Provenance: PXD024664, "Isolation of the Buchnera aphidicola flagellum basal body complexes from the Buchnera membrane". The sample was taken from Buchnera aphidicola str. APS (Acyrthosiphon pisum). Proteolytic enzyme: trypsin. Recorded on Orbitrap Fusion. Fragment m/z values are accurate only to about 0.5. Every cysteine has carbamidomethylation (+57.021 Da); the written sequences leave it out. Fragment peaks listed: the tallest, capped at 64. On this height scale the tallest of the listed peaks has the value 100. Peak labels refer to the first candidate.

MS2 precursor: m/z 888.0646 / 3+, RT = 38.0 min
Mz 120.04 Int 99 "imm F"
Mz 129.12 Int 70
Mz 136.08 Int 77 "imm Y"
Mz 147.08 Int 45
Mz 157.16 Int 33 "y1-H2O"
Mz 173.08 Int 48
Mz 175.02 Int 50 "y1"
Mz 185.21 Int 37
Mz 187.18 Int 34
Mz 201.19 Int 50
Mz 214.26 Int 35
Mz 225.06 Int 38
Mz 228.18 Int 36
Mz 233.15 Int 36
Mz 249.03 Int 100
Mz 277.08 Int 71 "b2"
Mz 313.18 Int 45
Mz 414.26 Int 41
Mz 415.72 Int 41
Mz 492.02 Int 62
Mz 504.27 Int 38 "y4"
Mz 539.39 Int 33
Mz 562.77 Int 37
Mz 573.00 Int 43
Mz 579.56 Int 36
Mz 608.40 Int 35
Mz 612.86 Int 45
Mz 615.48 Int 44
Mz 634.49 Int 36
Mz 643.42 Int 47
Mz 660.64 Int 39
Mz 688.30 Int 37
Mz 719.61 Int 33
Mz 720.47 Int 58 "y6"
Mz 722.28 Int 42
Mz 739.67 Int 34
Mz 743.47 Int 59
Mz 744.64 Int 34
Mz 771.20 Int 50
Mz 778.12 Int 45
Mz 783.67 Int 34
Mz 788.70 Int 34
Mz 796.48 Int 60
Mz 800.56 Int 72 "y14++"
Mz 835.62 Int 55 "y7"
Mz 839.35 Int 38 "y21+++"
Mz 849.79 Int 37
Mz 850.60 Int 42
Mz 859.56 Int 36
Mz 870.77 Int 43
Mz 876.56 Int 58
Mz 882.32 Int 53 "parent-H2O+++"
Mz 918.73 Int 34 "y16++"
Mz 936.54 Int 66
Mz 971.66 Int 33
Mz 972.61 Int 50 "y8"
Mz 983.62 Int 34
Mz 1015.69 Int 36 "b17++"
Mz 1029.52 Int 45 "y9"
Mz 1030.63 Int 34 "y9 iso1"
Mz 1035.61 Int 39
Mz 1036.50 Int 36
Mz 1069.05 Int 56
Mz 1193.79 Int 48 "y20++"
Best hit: FESYNWHVLDNIDGHDSESIER, 99%
Theoretical neutral mass: 2661.1732 Da | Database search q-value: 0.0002 | Protein: Transketolase (tkt, P57195) | Observed mass: 2661.172 Da